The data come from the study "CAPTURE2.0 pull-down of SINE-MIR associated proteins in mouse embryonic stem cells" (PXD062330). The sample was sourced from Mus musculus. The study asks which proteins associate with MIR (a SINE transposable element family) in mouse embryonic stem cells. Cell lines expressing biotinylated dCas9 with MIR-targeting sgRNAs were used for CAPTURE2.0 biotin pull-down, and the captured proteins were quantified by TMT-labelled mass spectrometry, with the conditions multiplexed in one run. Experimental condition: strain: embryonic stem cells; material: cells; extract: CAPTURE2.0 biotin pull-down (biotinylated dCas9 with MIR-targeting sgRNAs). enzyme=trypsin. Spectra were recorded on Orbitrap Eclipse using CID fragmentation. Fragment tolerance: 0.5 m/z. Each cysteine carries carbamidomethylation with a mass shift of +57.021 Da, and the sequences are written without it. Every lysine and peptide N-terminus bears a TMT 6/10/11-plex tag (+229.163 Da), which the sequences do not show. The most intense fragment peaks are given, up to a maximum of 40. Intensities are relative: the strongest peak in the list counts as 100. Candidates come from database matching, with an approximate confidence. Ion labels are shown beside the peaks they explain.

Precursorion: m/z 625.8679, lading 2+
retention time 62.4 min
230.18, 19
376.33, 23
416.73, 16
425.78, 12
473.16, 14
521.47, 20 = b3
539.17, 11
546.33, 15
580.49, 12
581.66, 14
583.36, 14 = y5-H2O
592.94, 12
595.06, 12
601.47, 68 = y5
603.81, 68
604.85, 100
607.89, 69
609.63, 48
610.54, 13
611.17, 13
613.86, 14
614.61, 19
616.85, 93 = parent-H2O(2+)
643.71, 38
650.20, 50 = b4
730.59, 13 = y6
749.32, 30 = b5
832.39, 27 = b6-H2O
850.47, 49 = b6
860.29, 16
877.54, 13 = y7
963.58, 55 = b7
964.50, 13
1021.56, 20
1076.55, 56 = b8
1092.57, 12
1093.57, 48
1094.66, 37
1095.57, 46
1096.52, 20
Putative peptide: GSFEVTLLR - very strong, 99%
Elemental formula: C54[13C]4H96N13[15N]O16 | Calculated mass: 1249.7233 Da | Precursor mass error: -1.7 ppm | Matched intensity: 39% | Bonds covered: 7 of 8 | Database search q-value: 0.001 | Precursor neutral mass: 1249.721 Da | Order not shown by the fragments: G1-S2